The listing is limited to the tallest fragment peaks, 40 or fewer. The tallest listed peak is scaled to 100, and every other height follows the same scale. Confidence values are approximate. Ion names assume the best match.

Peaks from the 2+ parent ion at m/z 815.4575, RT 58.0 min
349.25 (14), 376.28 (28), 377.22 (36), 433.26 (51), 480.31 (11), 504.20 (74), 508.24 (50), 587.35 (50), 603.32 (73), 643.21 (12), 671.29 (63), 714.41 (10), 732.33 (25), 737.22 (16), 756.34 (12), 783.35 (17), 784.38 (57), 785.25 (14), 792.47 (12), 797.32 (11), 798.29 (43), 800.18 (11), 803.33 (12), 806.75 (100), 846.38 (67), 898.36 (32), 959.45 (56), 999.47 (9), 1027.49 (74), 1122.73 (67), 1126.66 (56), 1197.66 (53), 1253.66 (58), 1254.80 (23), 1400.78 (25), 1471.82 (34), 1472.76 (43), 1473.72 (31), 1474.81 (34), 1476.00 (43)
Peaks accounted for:
mz,ion
376.28,y1
433.26,y2
504.20,y3
603.32,y4
732.33,y5
846.38,y6
959.45,y7
1122.73,y8
1253.66,y9
377.22,b1
508.24,b2
671.29,b3
784.38,b4
898.36,b5
1027.49,b6
1126.66,b7
1197.66,b8
714.41,y5-H2O
349.25,a1
643.21,a3
756.34,a4
999.47,a6
480.31,a2 or y7 2+
806.75,precursor-H2O 2+
785.25,b4 isotope
1254.80,y9 isotope
Best candidate: (tmt)-FMYLNEVAGK(tmt) (99%)
Mods: a TMT 6/10/11-plex tag on the N-terminus and a TMT 6/10/11-plex tag on K10
Calculated monoisotopic mass: 1628.9002 Da
Explained intensity: 75%
Observed mass: 1628.900 Da
Peptide ends: one end was not made by the enzyme

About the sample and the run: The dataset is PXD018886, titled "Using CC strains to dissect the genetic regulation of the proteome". Biological source: Mus musculus. Conditions of this sample: material: liver; strain: Collaborative Cross inbred strains (mixed); mixed: 10 Collaborative Cross mice of both sexes plus pooled reference channel. Proteins were proteolysed with trypsin. The instrument in this experiment was Orbitrap Fusion Lumos; ions were fragmented by CID. Fragment m/z values are accurate only to about 0.5.